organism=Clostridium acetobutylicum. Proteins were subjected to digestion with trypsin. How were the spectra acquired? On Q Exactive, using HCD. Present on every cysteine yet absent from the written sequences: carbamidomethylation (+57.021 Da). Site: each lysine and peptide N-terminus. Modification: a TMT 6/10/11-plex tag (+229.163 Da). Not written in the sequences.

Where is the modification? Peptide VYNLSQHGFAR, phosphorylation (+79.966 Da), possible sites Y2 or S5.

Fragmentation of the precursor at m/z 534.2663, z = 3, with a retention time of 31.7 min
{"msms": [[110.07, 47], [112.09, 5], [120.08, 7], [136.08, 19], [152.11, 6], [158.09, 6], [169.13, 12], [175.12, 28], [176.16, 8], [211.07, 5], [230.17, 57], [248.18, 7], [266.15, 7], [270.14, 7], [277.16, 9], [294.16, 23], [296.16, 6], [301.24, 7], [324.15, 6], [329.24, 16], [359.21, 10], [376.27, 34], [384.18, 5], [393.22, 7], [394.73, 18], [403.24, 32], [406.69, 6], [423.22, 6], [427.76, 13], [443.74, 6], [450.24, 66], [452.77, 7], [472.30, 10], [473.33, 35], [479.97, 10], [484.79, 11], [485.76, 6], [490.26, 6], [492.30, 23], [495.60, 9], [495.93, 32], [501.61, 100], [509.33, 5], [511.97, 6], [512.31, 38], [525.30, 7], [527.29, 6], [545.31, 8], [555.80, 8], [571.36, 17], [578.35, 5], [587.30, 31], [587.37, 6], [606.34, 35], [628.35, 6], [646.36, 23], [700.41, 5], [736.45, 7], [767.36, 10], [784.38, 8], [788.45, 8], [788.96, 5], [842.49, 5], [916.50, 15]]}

The modification lies on S5, hence VYNLS[+79.9663]QHGFAR. b2 at 492.30 and b3 at 606.34 can be explained by S5 but not by Y2.

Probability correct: 99%
Annotated peaks: 110.07 (imm H), 112.09 (imm R-17), 120.08 (imm F), 136.08 (imm Y), 158.09 (y1-17), 175.12 (y1), 230.17 (tag ion), 294.16 (y5(2+)), 301.24 (a1), 329.24 (b1), 393.22 (y3), 450.24 (y4), 492.30 (b2), 501.61 (precursor-98(3+)), 527.29 (b7-98(2+)), 555.80 (b8-98(2+)), 578.35 (a3), 587.30 (y5), 606.34 (b3), 784.38 (y7-98), 788.45 (b5-98), 916.50 (b6-98)